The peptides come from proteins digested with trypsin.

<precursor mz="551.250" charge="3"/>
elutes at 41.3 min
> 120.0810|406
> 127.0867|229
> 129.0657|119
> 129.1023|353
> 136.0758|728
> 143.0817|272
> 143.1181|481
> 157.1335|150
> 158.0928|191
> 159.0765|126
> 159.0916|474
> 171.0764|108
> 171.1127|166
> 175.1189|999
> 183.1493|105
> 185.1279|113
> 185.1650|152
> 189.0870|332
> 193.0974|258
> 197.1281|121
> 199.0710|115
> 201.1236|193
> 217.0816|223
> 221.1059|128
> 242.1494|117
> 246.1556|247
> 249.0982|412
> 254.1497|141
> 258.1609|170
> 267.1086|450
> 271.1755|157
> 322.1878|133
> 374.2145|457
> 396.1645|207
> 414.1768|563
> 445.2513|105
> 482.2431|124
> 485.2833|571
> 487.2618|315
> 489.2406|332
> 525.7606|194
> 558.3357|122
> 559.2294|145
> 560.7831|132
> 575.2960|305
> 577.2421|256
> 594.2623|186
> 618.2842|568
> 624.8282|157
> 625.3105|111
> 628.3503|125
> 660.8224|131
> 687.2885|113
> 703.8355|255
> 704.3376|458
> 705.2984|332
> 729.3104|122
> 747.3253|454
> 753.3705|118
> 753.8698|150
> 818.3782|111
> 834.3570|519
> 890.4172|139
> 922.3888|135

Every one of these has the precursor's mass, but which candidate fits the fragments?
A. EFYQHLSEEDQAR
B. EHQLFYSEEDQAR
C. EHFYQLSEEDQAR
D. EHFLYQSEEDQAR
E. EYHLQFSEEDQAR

Selected: C, EHFYQLSEEDQAR. Tally of matched b and y ions: 9 for A, 9 for B, 12 for C, 10 for D and 8 for E.

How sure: 0.99
Fragment assignments: 120.0810 -> immonium F, 136.0758 -> immonium Y, 158.0928 -> y1-NH3, 175.1189 -> y1, 189.0870 -> SE-CO internal, 199.0710 -> SE-H2O internal, 201.1236 -> LS internal, 217.0816 -> SE internal, 242.1494 -> QL internal, 246.1556 -> y2, 249.0982 -> b2-H2O, 267.1086 -> b2, 374.2145 -> y3, 396.1645 -> b3-H2O, 414.1768 -> b3, 489.2406 -> y4, 559.2294 -> b4-H2O, 577.2421 -> b4, 618.2842 -> y5, 687.2885 -> b5-H2O, 705.2984 -> b5, 729.3104 -> y6-H2O, 747.3253 -> y6, 818.3782 -> b6, 834.3570 -> y7